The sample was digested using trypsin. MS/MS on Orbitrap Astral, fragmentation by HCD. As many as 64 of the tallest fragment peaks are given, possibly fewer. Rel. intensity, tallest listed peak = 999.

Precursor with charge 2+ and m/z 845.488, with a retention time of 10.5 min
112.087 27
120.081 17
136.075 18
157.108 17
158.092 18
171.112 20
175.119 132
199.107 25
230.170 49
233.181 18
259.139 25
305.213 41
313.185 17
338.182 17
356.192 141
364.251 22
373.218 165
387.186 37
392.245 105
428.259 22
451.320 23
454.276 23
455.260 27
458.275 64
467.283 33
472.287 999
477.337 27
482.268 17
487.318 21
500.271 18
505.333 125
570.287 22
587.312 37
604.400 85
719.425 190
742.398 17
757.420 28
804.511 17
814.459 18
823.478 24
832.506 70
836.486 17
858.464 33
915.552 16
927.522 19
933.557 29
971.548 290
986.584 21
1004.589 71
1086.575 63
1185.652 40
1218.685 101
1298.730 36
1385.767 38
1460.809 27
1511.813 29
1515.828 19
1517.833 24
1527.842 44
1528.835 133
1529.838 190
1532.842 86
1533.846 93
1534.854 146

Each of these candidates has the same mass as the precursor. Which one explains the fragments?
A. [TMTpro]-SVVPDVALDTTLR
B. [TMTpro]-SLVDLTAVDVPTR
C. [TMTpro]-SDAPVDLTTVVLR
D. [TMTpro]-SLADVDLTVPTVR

Answer: B, [TMTpro]-SLVDLTAVDVPTR. b and y ions matched to peaks: 3 for A, 18 for B, 3 for C and 7 for D.

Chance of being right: 0.99
Peak identities: 175.119 [y1]; 373.218 [y3]; 472.287 [y4]; 587.312 [y5]; 757.420 [y7]; 858.464 [y8]; 971.548 [y9]; 1086.575 [y10]; 1185.652 [y11]; 1298.730 [y12]; 392.245 [b1]; 505.333 [b2]; 604.400 [b3]; 719.425 [b4]; 832.506 [b5]; 933.557 [b6]; 1004.589 [b7]; 1218.685 [b9]; 157.108 [y1-H2O]; 158.092 [y1-NH3]; 259.139 [y2-NH3]; 356.192 [y3-NH3]; 454.276 [y4-H2O]; 455.260 [y4-NH3]; 570.287 [y5-NH3]; 487.318 [b2-H2O]; 915.552 [b6-H2O]; 986.584 [b7-H2O]; 364.251 [a1]; 477.337 [a2]; 804.511 [a5]; 836.486 [p-H2O++]; 171.112 [int. AV]; 199.107 [int. PT]; 387.186 [int. TAVD]; 112.087 [imm R-NH3]; 305.213 [intact tag]